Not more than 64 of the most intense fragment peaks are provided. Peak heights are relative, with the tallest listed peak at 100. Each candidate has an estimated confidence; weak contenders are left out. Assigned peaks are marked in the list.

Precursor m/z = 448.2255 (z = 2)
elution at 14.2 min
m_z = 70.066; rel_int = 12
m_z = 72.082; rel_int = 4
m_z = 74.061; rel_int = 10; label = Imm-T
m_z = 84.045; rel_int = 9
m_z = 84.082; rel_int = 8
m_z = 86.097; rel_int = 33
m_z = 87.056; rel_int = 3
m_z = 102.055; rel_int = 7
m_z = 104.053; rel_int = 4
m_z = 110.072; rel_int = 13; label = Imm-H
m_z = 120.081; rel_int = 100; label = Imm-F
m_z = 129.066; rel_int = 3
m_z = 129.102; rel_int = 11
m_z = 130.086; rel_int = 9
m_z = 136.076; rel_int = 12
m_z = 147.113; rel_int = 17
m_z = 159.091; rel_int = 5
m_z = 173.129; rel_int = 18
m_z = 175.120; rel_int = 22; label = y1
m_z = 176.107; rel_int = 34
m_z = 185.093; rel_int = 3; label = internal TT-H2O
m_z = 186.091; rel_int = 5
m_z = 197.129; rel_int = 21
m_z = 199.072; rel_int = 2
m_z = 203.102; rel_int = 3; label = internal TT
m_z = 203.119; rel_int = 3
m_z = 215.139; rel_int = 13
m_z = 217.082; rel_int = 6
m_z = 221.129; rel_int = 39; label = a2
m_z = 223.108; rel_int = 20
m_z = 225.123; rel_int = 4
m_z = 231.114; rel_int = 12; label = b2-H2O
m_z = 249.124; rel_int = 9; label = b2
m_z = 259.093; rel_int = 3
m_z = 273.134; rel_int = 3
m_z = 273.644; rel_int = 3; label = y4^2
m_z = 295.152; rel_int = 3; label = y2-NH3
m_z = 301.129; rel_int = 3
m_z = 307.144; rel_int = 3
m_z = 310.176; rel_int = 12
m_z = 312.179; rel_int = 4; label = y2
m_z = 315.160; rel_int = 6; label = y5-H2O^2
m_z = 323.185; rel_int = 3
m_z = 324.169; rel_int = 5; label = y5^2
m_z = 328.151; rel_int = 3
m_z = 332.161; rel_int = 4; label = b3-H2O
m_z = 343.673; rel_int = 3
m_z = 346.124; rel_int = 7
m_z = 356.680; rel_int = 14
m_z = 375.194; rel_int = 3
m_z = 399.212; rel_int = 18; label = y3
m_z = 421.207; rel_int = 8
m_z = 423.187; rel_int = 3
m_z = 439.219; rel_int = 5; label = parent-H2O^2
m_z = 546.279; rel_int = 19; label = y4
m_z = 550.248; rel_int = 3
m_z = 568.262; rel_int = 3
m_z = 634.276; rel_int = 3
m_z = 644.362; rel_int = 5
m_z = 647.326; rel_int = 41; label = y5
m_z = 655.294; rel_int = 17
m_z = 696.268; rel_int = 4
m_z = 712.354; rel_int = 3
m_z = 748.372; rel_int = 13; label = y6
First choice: FTTFSHR (99%)
Modified residues: none; Chemical formula: C41H58N12O11; Precursor mass error: +1.8 ppm; Matched intensity: 47%; Bond coverage: 6 of 6; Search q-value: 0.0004; Measured neutral mass: 894.436 Da; Residues the ladder does not order: none

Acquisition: Protease for the digest: trypsin. Ions fragmented via HCD.